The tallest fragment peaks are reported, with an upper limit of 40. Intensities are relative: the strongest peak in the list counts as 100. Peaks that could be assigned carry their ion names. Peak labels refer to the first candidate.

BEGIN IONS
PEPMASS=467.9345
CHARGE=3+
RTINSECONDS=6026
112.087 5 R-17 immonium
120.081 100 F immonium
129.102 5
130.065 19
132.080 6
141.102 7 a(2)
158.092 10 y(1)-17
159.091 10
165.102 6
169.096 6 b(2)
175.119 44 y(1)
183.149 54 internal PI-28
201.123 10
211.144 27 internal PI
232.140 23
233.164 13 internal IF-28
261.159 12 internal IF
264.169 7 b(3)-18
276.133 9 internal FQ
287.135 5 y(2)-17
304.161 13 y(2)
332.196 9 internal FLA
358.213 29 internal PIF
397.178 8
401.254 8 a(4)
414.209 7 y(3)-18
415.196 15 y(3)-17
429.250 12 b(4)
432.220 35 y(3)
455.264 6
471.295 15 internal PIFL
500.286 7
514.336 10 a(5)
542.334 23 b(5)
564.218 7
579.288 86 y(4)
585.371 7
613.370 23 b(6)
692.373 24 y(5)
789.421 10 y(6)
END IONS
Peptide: APIFLAPLFQER
Posterior probability: 99%
PTMs: none; Calculated monoisotopic mass: 1400.7816 Da; Precursor error: +0.0 ppm; Explained intensity: 84%; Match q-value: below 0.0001; Source protein: Mannose-6-phosphate isomerase (manA, A0A0B6AJS0); Protein positions: 4-15; Protein's organism: Priestia megaterium; Precursor neutral mass: 1400.782 Da; Stretches of unproven order: A1-P2, I3-F4

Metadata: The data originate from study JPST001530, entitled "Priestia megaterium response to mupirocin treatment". The biological material was derived from Priestia megaterium NBRC 15308 = ATCC 14581. The sample: strain: NBRC 15308 (ATCC 14581). The proteins had been digested by trypsin. Acquisition instrument: Q Exactive.